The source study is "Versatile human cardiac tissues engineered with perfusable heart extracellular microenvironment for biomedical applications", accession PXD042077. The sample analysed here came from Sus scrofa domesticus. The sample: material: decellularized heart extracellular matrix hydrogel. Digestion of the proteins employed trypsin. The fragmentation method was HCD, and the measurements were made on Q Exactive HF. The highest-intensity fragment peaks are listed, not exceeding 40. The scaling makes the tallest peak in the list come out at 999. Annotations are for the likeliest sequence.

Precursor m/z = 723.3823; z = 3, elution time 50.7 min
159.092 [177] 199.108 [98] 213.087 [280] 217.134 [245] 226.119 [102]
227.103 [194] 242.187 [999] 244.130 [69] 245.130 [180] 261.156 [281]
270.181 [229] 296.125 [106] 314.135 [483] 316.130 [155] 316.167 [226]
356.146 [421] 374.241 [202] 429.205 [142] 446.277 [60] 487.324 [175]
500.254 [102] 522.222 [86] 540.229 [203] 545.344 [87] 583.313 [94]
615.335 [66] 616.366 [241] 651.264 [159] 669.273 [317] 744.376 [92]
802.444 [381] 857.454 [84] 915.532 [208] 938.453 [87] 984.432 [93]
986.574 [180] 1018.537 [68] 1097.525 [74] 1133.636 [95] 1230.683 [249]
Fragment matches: 242.19 [a2]; 314.14 [internal-PDT]; 356.15 [internal-PEE]; 802.44 [y6]; 669.27 [internal-PDTPEE]; 261.16 [y2]; 213.09 [internal-PD]; 1230.68 [y10]; 217.13 [internal-PF-28]; 616.37 [y5]; 270.18 [b2]; 316.17 [internal-PFA]; 915.53 [y7]; 540.23 [internal-PDTPE]; 374.24 [y3]; 227.10 [internal-PE]; 245.13 [internal-PF]; 986.57 [y8]; 159.09 [Imm-W]; 487.32 [y4]; 316.13 [internal-WE]; 296.13 [internal-PDT-18]; 500.25 [internal-ALWE]; 199.11 [internal-TP]; 1133.64 [y9]; 583.31 [b5]; 744.38 [internal-PFALWE]; 938.45 [b8]; 244.13 [y2-17]
Best match: (cam)-VLPDTPEEPFALWEILNK
Chance of being right: 70%
Next best: something else, 30%